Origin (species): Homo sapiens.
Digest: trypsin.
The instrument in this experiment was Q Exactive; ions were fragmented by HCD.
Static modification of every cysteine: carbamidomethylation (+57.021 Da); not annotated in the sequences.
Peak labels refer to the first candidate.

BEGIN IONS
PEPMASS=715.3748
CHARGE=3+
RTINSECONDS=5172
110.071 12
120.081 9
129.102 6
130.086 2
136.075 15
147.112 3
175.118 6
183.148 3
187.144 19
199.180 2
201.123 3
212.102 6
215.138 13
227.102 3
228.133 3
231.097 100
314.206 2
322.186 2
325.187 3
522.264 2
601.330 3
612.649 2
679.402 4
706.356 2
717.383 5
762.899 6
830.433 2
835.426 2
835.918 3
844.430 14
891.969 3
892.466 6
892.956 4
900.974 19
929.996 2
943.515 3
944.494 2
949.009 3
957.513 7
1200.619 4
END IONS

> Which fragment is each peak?
mz,ion
136.08,immonium Y
187.14,a2
212.10,internal PN
215.14,b2
228.13,internal VQ
231.10,y2
314.21,b3
325.19,internal PNI
601.33,y10 2+
706.36,b12 2+
762.90,b13 2+
830.43,y7-NH3
835.43,b14-H2O 2+
835.92,b14-NH3 2+
844.43,b14 2+
891.97,b15-H2O 2+
892.47,b15-NH3 2+
900.97,b15 2+
957.51,b16 2+
1200.62,b10

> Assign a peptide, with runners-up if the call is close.
TLVQNNCLTRPNIYLIPD - 99%